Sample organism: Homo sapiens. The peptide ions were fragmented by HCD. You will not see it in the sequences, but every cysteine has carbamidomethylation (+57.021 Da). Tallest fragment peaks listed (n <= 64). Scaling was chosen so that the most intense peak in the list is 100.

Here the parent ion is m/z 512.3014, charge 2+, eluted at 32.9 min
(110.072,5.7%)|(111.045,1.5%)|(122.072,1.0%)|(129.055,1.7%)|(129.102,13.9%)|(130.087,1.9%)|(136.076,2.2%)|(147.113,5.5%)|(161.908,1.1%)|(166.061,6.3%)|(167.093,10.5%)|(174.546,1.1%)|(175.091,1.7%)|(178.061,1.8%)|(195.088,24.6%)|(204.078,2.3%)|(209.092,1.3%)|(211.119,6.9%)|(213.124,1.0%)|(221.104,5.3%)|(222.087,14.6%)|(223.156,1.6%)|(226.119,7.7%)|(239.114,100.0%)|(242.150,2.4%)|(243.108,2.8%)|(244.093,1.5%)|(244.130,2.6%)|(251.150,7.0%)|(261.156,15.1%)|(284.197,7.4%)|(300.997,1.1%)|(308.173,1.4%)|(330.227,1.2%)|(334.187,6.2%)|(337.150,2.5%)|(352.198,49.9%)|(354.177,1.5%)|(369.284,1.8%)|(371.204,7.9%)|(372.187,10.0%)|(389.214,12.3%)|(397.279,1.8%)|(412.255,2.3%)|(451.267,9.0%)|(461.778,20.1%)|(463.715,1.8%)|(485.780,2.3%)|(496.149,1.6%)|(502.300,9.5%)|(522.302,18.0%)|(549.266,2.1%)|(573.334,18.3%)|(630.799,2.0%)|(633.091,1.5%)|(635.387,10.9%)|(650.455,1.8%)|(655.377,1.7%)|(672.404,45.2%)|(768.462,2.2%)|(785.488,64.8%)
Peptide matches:
* THLVAIQNK, confident, 99%
Mods: none; Calculated monoisotopic mass: 1022.5873 Da; Precursor mass error: +0.9 ppm; Share of listed intensity explained: 82%; Backbone bonds with an ion: 8 of 8; Neutral mass: 1022.588 Da; Order not shown by the fragments: none
Annotated peaks: 147.113 = y1; 261.156 = y2; 389.214 = y3; 502.300 = y4; 573.334 = y5; 672.404 = y6; 785.488 = y7; 461.778 = y8^2+; 239.114 = b2; 352.198 = b3; 451.267 = b4; 522.302 = b5; 635.387 = b6; 129.102 = y1-18; 130.087 = y1-17; 244.130 = y2-17; 371.204 = y3-18; 372.187 = y3-17; 655.377 = y6-17; 768.462 = y7-17; 221.104 = b2-18; 334.187 = b3-18; 211.119 = a2; 223.156 = HL-28 internal; 242.150 = IQ internal; 243.108 = QN internal; 251.150 = HL internal; 284.197 = LVA internal; 397.279 = LVAI internal; 412.255 = VAIQ internal; 110.072 = immonium H